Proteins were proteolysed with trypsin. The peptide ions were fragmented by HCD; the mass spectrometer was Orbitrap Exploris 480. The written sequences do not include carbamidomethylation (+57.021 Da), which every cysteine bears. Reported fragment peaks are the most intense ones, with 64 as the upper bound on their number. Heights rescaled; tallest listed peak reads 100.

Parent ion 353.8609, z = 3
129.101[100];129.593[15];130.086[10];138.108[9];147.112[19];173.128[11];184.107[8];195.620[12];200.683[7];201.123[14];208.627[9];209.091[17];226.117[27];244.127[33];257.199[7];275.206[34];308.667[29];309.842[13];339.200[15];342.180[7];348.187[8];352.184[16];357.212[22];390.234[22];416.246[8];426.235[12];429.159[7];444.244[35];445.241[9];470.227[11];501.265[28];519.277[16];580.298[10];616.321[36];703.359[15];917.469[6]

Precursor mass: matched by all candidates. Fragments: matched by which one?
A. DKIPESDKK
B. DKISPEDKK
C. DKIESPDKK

Answer: B
Matched b and y ions per candidate: 9 for A, 13 for B and 9 for C.

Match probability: 99%
Assignments: 147.11 (y1), 275.21 (y2), 138.11 (y2²⁺), 390.23 (y3), 195.62 (y3²⁺), 519.28 (y4), 616.32 (y5), 308.67 (y5²⁺), 703.36 (y6), 352.18 (y6²⁺), 244.13 (b2), 357.21 (b3), 444.24 (b4), 129.10 (y1-H2O), 130.09 (y1-NH3), 257.20 (y2-H2O), 129.59 (y2-NH3²⁺), 501.27 (y4-H2O), 226.12 (b2-H2O), 339.20 (b3-H2O), 426.24 (b4-H2O), 416.25 (a4), 348.19 (p-NH3³⁺), 173.13 (int IS-CO), 201.12 (int IS), 429.16 (int SPED)